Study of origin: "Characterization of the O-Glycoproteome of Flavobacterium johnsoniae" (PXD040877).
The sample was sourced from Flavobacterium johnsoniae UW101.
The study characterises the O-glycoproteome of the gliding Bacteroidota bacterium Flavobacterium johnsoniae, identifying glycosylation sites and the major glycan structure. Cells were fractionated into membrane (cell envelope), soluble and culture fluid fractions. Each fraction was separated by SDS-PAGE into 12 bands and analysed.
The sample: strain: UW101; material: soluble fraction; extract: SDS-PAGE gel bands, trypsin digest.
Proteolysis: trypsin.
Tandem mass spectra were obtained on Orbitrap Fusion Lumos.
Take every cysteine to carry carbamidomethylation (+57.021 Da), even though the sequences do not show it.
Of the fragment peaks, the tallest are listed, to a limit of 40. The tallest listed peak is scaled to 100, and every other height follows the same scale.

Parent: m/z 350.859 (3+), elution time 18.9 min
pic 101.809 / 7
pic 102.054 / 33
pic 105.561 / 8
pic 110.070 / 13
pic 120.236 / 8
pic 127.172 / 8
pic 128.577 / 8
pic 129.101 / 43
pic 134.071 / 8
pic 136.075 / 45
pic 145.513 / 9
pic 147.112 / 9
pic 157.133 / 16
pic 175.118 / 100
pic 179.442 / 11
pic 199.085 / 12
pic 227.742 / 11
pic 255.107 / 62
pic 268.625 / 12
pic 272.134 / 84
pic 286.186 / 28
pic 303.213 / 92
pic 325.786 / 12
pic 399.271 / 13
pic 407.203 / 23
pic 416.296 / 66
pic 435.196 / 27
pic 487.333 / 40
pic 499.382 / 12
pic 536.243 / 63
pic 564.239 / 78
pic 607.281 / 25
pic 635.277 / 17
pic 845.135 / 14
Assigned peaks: y1 175.12; y2 303.21; y3 416.30; y4 487.33; b2 272.13; b3 435.20; b4 564.24; b5 635.28; y2-NH3 286.19; y3-NH3 399.27; b2-NH3 255.11; a3 407.20; a4 536.24; a5 607.28; E immonium 102.05; Y immonium 136.08
Assignment: DRYEALKR, near certain, 99%
Modifications: none; Elemental formula: C45H75N15O14; Share of listed intensity explained: 78%; Bond coverage: 6 of 7; From protein: RNA helicase (Fjoh_2402, A5FH88)